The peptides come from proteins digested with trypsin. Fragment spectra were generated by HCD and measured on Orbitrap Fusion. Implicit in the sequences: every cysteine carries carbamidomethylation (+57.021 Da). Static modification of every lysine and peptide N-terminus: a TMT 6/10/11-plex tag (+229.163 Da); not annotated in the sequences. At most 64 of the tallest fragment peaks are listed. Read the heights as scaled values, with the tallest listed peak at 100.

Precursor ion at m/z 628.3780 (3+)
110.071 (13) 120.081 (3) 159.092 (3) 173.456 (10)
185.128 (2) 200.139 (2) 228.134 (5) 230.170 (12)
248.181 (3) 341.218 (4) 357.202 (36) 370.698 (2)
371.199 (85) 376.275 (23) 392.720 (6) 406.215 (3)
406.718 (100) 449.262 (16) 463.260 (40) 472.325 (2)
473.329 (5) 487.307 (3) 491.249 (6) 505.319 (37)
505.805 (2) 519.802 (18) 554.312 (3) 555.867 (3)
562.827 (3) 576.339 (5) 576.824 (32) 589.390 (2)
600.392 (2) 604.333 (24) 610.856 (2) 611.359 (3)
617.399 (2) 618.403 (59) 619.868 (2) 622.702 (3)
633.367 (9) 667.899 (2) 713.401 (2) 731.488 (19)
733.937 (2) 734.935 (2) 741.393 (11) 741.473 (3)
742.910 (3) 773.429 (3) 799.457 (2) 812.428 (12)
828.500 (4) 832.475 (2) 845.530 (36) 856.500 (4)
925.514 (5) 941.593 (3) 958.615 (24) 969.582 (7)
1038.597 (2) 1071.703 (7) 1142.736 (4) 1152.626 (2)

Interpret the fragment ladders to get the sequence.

The uncharged mass of the precursor at m/z 628.3780 (3+) is 1882.112 Da.

y-ion ladder, read starting at the C-terminus, from H2O plus a proton (19.018):
y1 376.275: +357.257 = K(+229.16)
y2 505.319: +129.044 = E
y3 618.403: +113.084 = L/I
y4 731.488: +113.085 = L/I
y5 845.530: +114.042 = N
y6 958.615: +113.085 = L/I
y7 1071.703: +113.088 = L/I
y8 1142.736: +71.033 = A
From the end of the y ladder to the whole peptide (MH+): 740.38 = an unassigned stretch

With a proton (1.007) as the starting point, the b ladder from the N-terminus reads:
b2 491.249: +490.242 = a mass that would fit C(+57.02) + T, or M(+15.99) + N, after taking off the terminal +229.16
b3 604.333: +113.084 = L/I
b4 741.393: +137.060 = H
b5 812.428: +71.035 = A
b6 925.514: +113.086 = L/I
b7 1038.597: +113.083 = L/I

Together the steps give <490.242>LHALLNLLEK, with each open stretch written as its mass. I and L are not distinguished.

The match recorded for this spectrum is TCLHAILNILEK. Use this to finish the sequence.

490.242 = [TMT6plex]-TC[Carbamidomethyl] (calculated 490.241)
Its calculated mass is 1882.112 Da, and the precursor gives 1882.112.

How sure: almost certain, 99%
Ions assigned: 110.07 [imm. H], 185.13 [int(AI)], 200.14 [int(LN-CO)], 228.13 [int(LN)], 230.17 [tag ion], 341.22 [int(ILN)], 371.20 [b_4++], 376.28 [y_1+], 406.72 [b_5++], 463.26 [b_6++], 487.31 [y_2-H2O+], 491.25 [b_2+], 505.32 [y_2+], 519.80 [b_7++], 576.34 [a_3+], 576.82 [b_8++], 600.39 [y_3-H2O+], 604.33 [b_3+], 618.40 [y_3+], 622.70 [precursor-NH3+++], 633.37 [b_9++], 713.40 [a_4+], 731.49 [y_4+], 741.39 [b_4+], 812.43 [b_5+], 828.50 [y_5-NH3+], 845.53 [y_5+], 925.51 [b_6+], 941.59 [y_6-NH3+], 958.62 [y_6+], 1038.60 [b_7+], 1071.70 [y_7+], 1142.74 [y_8+]